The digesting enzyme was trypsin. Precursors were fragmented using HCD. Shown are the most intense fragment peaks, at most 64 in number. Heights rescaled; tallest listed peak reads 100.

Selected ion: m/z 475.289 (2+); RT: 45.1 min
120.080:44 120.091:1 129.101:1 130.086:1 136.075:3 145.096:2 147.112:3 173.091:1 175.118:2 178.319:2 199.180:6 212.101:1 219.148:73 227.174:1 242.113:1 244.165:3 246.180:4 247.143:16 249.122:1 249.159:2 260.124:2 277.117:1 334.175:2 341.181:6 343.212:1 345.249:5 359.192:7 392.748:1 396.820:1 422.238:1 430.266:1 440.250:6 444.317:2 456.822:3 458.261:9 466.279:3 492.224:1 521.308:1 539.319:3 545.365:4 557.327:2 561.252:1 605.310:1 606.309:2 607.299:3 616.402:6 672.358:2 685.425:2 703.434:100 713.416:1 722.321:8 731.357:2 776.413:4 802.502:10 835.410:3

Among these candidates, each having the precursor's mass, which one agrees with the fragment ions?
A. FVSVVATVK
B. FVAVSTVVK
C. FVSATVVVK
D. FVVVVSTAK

(C)
Matched b and y ions per candidate: 7 for A, 6 for B, 10 for C and 4 for D.

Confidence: almost certain
Peak assignments:
y7: 703.434
a2: 219.148
immonium F: 120.080
b2: 247.143
y8: 802.502
internal VSAT: 359.192
y6: 616.402
y3: 345.249
y2: 246.180
y5: 545.365
precursor-H2O 2+: 466.279
y1: 147.112
y7-H2O: 685.425
internal AT-CO: 145.096
internal SAT: 260.124
y4: 444.317
b3: 334.175
internal AT: 173.091
y1-H2O: 129.101
internal SAT-H2O: 242.113
y8-H2O 2+: 392.748
y1-NH3: 130.086
y7-H2O 2+: 343.212